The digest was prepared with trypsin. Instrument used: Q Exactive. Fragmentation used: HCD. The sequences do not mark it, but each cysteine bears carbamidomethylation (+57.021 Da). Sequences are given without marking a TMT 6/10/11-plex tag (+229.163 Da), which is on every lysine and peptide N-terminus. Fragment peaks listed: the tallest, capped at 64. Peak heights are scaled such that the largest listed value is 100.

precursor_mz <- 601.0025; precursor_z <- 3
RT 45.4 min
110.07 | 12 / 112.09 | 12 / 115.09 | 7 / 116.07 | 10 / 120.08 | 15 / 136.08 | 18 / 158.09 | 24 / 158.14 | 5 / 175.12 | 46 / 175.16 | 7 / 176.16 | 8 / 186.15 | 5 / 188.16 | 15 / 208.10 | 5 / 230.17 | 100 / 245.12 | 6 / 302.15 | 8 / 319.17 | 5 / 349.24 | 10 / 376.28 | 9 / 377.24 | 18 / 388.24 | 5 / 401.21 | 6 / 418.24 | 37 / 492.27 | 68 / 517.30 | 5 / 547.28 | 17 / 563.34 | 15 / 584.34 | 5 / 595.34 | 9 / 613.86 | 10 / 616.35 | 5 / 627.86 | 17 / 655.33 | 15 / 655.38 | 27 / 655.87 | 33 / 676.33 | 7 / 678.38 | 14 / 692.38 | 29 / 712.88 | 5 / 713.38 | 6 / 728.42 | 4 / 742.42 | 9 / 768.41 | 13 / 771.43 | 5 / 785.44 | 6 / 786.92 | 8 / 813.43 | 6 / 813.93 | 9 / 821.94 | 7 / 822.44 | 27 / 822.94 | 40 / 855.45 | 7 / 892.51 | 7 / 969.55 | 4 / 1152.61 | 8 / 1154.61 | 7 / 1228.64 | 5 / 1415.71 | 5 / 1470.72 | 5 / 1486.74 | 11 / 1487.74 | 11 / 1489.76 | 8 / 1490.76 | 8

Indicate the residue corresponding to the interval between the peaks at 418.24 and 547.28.
The gap comes to 129.04. The residue that fits is glutamate (E), residue mass 129.04.

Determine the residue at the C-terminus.
Arginine, R.

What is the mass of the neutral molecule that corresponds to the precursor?
That works out to 1799.986 Da: (m/z − 1.00728) × 3.

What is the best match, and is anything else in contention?
FDYLKEEVGSR (99%)

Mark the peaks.
imm(R-NH3) 112.09, imm(F) 120.08, imm(Y) 136.08, y1-NH3 158.09, y1 175.12, tag ion 230.17, y2-NH3 245.12, y3-NH3 302.15, y3 319.17, a1 349.24, b1 377.24, y4-NH3 401.21, y4 418.24, b2 492.27, y7 2+ 517.30, y5 547.28, b5 2+ 563.34, int. KEE 616.35, b6 2+ 627.86, b3 655.33, y9 2+ 655.38, y9 2+ isotope 655.87, y6 676.33, b7 2+ 692.38, y10 2+ 712.88, y10 2+ isotope 713.38, b4 768.41

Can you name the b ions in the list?
b1, b2, b3, b4, b5, b6 and b7.

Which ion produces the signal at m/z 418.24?
m/z 418.24, ion y4, the last 4 residues (VGSR), charge 1+.